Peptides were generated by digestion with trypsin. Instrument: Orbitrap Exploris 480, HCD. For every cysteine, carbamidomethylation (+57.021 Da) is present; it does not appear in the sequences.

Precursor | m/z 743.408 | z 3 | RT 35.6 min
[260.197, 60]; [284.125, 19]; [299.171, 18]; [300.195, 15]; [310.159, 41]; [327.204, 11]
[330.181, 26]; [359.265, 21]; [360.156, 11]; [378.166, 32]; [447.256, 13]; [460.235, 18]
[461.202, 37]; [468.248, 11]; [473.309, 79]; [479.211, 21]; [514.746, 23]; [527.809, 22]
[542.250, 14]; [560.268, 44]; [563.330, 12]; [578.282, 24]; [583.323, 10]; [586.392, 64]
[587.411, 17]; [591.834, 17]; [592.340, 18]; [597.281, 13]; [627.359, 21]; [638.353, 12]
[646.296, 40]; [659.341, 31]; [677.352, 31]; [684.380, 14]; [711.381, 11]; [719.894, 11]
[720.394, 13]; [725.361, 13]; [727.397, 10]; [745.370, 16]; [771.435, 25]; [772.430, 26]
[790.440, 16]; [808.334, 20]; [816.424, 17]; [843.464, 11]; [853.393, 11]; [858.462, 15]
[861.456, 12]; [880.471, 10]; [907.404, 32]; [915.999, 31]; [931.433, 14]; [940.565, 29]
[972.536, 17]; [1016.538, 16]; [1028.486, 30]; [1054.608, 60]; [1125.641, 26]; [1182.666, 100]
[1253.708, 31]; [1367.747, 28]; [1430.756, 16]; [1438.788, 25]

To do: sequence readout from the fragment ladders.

Precursor m/z = 743.408, charge = 3+, neutral mass = 2227.202 Da.

y series | from C-terminus | start H2O + H+ (19.018):
y2 260.197: +241.179 = tentatively K + L/I, order unknown
y3 359.265: +99.068 = V
y4 473.309: +114.044 = N
y5 586.392: +113.083 = L/I
y6 940.565: +354.173 = K(+226.08)
y7 1054.608: +114.043 = N
y8 1125.641: +71.033 = A
y9 1182.666: +57.025 = G
y10 1253.708: +71.042 = A
y11 1367.747: +114.039 = N
y12 1438.788: +71.041 = A
The gap from the last y ion to the whole peptide (MH+) is 789.42, which corresponds to a gap, not read here

Take a proton (1.007) as the start and read the b series from the N-terminus:
b(n) 378.166: +377.159 = a gap, not read here
b(n) 479.211: +101.045 = T
b(n) 578.282: +99.071 = V
b(n) 677.352: +99.070 = V
b(n) 790.440: +113.088 = L/I

What the steps support is {377.159}TVVLANAGANK(bio)LNV{241.179}; they leave the rest open. Mass does not tell L from I, so L stands for either.

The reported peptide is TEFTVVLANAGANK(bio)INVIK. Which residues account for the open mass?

377.159 Da is TEF, whose residues add up to 377.159.
241.179 Da is IK, whose residues add up to 241.179.
Its calculated mass is 2227.203 Da, and the precursor gives 2227.202.

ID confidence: fairly high, 90%
Peak assignments: 260.197 [y2]; 299.171 [LAN internal]; 327.204 [INV internal]; 359.265 [y3]; 360.156 [b3-H2O]; 378.166 [b3]; 461.202 [b4-H2O]; 473.309 [y4]; 479.211 [b4]; 527.809 [y7(2+)]; 560.268 [b5-H2O]; 563.330 [y8(2+)]; 578.282 [b5]; 583.323 [y9-NH3(2+)]; 586.392 [y5]; 591.834 [y9(2+)]; 592.340 [y9(2+) 13C]; 597.281 [GANK(bio) internal]; 627.359 [y10(2+)]; 659.341 [b6-H2O]; 677.352 [b6]; 684.380 [y11(2+)]; 711.381 [y12-NH3(2+)]; 719.894 [y12(2+)]; 720.394 [y12(2+) 13C]; 772.430 [b7-H2O]; 790.440 [b7]; 843.464 [b8-H2O]; 861.456 [b8]; 940.565 [y6]; 1054.608 [y7]; 1125.641 [y8]; 1182.666 [y9]; 1253.708 [y10]; 1367.747 [y11]; 1438.788 [y12]